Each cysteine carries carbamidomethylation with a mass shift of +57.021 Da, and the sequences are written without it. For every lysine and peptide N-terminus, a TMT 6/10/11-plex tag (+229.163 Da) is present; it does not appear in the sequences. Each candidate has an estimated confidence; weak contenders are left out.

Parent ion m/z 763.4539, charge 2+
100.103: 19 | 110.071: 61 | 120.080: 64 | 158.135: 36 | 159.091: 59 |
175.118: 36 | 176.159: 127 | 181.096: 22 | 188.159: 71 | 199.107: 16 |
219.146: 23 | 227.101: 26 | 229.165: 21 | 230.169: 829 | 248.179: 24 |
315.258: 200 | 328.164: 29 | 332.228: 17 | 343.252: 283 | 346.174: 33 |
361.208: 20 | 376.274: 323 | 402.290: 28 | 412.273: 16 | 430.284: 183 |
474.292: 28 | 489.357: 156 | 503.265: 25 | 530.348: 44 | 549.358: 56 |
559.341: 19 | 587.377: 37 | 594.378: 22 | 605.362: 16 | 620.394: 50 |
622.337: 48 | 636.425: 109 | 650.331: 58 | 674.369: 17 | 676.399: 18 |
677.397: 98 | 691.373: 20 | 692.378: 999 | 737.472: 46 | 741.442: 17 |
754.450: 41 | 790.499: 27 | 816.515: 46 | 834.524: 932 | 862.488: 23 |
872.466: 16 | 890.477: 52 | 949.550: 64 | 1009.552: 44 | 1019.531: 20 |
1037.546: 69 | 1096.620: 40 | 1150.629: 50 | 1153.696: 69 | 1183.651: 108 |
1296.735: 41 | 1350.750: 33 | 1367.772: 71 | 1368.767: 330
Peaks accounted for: 120.080 = imm. F, 181.096 = internal PT-H2O, 199.107 = internal PT, 230.169 = tag ion, 315.258 = a1, 328.164 = internal PTF-H2O, 343.252 = b1, 346.174 = internal PTF, 376.274 = y1, 402.290 = a2, 412.273 = b2-H2O, 430.284 = b2, 489.357 = y2, 549.358 = a3, 559.341 = b3-H2O, 636.425 = y3, 674.369 = b4-H2O, 692.378 = b4, 737.472 = y4, 754.450 = parent-H2O^2, 816.515 = y5-H2O, 834.524 = y5, 862.488 = a6, 872.466 = b6-H2O, 890.477 = b6, 949.550 = y6, 1009.552 = a7, 1019.531 = b7-H2O, 1037.546 = b7, 1096.620 = y7, 1150.629 = b8, 1183.651 = y8
Hits:
1. LSFDPTFLK [99%]
Modifications: only the fixed ones
Elemental formula: C68[13C]8H118N12[15N]2O18
Monoisotopic mass: 1524.8958 Da
Matched intensity: 76%
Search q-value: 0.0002
Protein: Hemicentin-1-like von Willebrand factor A domain-containing protein (NEMVEDRAFT_v1g242345, A7S2A9)
Taxon: Nematostella vectensis
Neutral mass: 1524.893 Da

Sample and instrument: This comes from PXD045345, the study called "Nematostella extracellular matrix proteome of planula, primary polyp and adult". organism=Nematostella vectensis. Experimental condition: material: decellularized mesoglea (extracellular matrix). The enzyme used for digestion was trypsin. What were the spectra measured on? Q Exactive.